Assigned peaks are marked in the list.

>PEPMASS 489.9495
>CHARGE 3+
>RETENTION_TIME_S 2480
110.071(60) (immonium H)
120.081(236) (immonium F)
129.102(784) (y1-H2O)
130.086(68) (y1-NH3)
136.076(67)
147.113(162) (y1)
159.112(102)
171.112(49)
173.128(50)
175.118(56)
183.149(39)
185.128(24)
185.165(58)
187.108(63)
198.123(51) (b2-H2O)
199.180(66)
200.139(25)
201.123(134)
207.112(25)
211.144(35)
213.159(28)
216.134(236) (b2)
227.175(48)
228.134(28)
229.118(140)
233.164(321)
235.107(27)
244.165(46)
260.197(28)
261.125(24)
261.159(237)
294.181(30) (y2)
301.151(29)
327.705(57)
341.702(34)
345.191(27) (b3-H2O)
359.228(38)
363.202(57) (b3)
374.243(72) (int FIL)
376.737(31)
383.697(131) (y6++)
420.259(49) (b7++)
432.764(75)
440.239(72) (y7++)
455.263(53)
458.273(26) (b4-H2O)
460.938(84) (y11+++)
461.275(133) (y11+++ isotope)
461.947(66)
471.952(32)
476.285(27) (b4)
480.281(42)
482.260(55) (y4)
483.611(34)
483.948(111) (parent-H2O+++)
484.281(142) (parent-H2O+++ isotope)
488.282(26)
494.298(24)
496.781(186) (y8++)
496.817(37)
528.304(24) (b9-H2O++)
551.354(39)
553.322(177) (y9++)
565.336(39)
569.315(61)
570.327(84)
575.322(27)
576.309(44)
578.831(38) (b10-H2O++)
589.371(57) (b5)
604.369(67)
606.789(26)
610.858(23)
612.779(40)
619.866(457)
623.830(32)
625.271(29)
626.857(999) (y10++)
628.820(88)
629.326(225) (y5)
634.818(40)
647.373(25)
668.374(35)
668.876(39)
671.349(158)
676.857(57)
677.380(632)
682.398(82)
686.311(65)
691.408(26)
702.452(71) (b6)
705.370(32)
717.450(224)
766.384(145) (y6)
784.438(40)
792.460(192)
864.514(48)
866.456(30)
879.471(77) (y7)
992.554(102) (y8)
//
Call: SKFILLHFSTFK
Confidence: 99%
Alternative assignments: none close
Mods: none
Calculated mass: 1466.8286 Da
Precursor error: -1.3 ppm
Intensity explained: 48%
Backbone bonds with an ion: 10 of 11
Neutral mass: 1466.827 Da
Residues whose order the peaks leave open: S9-T10

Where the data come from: Conditions of this sample: run type: standard. Note that fragmentation was by HCD. The peptides are synthetic standards.